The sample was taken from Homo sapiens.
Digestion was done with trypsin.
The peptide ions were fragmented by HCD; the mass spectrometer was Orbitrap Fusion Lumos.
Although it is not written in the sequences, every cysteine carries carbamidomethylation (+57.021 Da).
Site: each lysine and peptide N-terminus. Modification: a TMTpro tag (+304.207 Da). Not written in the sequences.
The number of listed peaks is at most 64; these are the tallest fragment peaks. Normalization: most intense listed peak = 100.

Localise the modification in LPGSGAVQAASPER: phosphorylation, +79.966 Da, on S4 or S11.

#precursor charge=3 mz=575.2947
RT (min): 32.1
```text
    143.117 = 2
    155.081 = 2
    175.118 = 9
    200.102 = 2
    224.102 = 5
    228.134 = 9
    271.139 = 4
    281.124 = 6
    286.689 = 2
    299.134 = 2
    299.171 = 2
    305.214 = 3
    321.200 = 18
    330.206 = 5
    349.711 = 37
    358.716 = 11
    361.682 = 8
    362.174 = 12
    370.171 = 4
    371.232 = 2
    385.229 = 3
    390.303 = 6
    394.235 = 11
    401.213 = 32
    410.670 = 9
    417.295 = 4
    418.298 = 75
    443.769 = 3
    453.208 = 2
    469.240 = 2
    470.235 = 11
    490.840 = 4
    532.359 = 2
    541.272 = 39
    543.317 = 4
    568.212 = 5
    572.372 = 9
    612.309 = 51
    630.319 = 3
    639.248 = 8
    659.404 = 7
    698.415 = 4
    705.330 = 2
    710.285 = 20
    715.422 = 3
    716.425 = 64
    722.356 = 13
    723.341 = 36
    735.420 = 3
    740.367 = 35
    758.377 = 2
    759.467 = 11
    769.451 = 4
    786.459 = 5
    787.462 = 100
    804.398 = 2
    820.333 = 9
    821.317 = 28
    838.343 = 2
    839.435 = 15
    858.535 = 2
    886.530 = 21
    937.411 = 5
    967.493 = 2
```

S11 bears the modification, and the peptide is LPGSGAVQAAS(+79.97)PER. Ion(s) b5 at 716.425, b6 at 787.462 and b7 at 886.530: match for S11, no match for S4.

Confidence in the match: firm
Annotated peaks: 155.08 (int PG) | 175.12 (y1) | 200.10 (int QA) | 228.13 (int VQ) | 271.14 (y5-H3PO4^2) | 299.13 (int PGSG) | 299.17 (int AVQ) | 305.21 (tag ion) | 370.17 (int PGSGA) | 390.30 (a1) | 401.21 (y3) | 410.67 (y7-H2O^2) | 418.30 (b1) | 469.24 (int PGSGAV) | 470.24 (y4-H3PO4) | 541.27 (y5-H3PO4) | 568.21 (y4) | 572.37 (b3) | 612.31 (y6-H3PO4) | 639.25 (y5) | 659.40 (b4) | 698.42 (b5-H2O) | 710.29 (y6) | 716.43 (b5) | 740.37 (y7-H3PO4) | 759.47 (a6) | 769.45 (b6-H2O) | 787.46 (b6) | 820.33 (y7-H2O) | 821.32 (y7-NH3) | 838.34 (y7) | 839.44 (y8-H3PO4) | 858.54 (a7) | 886.53 (b7) | 937.41 (y8) | 967.49 (y10-H3PO4)